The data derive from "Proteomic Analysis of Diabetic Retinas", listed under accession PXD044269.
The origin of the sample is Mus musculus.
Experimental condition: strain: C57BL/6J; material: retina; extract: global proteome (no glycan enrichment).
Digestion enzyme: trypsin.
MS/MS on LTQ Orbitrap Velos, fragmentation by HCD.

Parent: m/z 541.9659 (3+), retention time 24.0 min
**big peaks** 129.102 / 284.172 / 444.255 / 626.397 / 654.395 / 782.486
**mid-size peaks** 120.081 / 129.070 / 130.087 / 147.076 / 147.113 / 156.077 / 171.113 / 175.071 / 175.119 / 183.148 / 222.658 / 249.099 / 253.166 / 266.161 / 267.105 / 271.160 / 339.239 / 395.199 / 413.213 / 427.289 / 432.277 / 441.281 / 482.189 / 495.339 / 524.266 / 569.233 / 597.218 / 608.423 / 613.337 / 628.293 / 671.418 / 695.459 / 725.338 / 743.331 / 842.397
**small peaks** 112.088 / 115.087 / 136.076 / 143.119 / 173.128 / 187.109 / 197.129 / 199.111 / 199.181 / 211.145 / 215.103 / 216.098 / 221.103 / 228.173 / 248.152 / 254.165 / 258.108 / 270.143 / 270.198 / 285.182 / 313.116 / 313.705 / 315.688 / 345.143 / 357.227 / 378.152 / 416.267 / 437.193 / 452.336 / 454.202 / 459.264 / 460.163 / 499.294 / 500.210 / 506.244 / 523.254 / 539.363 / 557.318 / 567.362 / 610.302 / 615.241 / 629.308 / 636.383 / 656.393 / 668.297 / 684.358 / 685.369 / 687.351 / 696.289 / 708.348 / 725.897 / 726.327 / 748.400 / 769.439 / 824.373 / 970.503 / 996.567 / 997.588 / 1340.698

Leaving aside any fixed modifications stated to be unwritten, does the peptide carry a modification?
No, nothing to report.

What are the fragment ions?
112.088  imm(R-NH3)
129.102  y1-H2O
130.087  y1-NH3
147.076  a2
147.113  y1
175.071  b2
266.161  y2-H2O
270.143  b3-H2O
271.160  b5^2
284.172  y2
339.239  int. PIK
345.143  int. SQE
395.199  y3-H2O
413.213  y3
432.277  b8-H2O^2
441.281  b8^2
444.255  b4
460.163  int. DSQE
495.339  int. RPIK
523.254  y4-H2O
610.302  y5-H2O
626.397  a6
636.383  b6-H2O
654.395  b6
743.331  y6
782.486  b7
842.397  y7
970.503  y8
996.567  b9
1340.698  b12

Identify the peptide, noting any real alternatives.
SSLRPIKVDSQEHK (prob. 99%)

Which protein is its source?
Beta-crystallin B2 (Crybb2, P62696), residues 95 to 108.

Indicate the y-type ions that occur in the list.
y1, y2, y3, y6, y7 and y8.

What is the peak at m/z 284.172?
Peak m/z 284.172 -> y2: the last 2 residues (HK), charge 1+.